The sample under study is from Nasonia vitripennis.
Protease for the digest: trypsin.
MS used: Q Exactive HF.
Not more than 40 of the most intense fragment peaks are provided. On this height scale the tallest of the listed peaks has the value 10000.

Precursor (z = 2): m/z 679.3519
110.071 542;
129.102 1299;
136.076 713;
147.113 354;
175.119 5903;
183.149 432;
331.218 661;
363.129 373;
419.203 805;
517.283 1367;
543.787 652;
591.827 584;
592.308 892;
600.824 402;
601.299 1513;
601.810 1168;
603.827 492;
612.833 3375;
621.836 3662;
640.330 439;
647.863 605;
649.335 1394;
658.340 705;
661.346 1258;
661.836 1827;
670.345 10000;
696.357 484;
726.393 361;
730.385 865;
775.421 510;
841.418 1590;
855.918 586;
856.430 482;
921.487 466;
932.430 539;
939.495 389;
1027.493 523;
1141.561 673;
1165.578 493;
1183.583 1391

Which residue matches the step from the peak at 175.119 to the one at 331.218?
A difference of 156.099 is observed; it matches arginine (R), residue mass 156.101.

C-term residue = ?
R, arginine.

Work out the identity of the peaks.
670.345 (parent-H2O²⁺), 175.119 (y1), 621.836 (y10²⁺), 612.833 (y10-H2O²⁺), 841.418 (b7), 1183.583 (b10), 517.283 (y4), 419.203 (b3), 331.218 (y2), 1027.493 (b9), 1165.578 (b10-H2O), 921.487 (y8-H2O), 939.495 (y8), 726.393 (b6)

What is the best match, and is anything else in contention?
DFRPLPDGERR, probability 99%

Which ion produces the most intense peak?
m/z 670.345 is identified as parent-H2O²⁺, representing the whole peptide after loss of water.

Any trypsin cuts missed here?
The sequence shows 1: after R10.

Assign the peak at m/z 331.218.
What appears at m/z 331.218 is y2, namely the last 2 residues (RR), charge 1+.

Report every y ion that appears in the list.
y1, y2, y4, y8 and y10.